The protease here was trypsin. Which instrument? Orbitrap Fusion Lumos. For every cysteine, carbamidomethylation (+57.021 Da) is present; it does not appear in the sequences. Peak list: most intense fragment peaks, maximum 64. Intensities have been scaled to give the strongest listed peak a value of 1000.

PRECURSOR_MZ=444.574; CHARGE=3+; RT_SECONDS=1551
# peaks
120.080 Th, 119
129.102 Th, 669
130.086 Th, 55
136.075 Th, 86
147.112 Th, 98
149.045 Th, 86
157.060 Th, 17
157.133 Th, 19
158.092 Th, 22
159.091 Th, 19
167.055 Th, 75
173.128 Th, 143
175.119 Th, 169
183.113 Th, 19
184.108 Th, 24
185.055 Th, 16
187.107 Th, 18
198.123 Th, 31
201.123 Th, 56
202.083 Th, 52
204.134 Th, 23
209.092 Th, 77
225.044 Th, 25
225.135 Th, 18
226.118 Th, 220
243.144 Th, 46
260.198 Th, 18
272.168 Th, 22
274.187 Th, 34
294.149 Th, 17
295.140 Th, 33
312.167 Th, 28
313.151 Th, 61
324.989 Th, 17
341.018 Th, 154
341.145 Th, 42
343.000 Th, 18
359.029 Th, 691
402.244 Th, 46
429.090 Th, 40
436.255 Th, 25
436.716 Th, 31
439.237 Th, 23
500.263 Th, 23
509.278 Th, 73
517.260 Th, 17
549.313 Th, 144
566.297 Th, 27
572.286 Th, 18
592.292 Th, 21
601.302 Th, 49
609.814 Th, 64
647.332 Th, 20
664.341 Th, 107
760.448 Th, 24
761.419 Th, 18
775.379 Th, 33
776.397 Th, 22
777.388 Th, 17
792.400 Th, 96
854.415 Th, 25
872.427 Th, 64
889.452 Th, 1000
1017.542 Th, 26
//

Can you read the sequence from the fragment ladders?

The uncharged mass of the precursor at m/z 444.574 (3+) is 1330.700 Da.

From a start of water plus a proton (19.018), the y ions read from the C-terminal end:
y1 175.119: +156.101 = R
y2 274.187: +99.068 = V
y3 402.244: +128.057 = Q
y4 549.313: +147.069 = F
y5 664.341: +115.028 = D
y6 792.400: +128.059 = Q
y7 889.452: +97.052 = P
y8 1017.542: +128.090 = K
Step from the last y ion to MH+: 314.17 = a gap (could be K + W, in either order)

Combined: [314.17 Da]KPQDFQVR. These steps give only the mass of each gap.

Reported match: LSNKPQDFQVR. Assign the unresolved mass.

The gap of 314.17 is LSN, calculated 314.159.
Peptide mass: 1330.699 Da (calculated).

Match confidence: near certain
Annotation: imm(F) (120.080), y1-17 (158.092), a2 (173.128), y1 (175.119), b2-18 (183.113), PQ-28 internal (198.123), b2 (201.123), SN internal (202.083), PQ internal (226.118), NK internal (243.144), y2 (274.187), PQD internal (341.145), y3 (402.244), y7-17^2 (436.716), y8^2 (509.278), y4 (549.313), y9^2 (566.297), y10-17^2 (601.302), y10^2 (609.814), y5 (664.341), y6-17 (775.379), y6 (792.400), y7-17 (872.427), y7 (889.452), y8 (1017.542)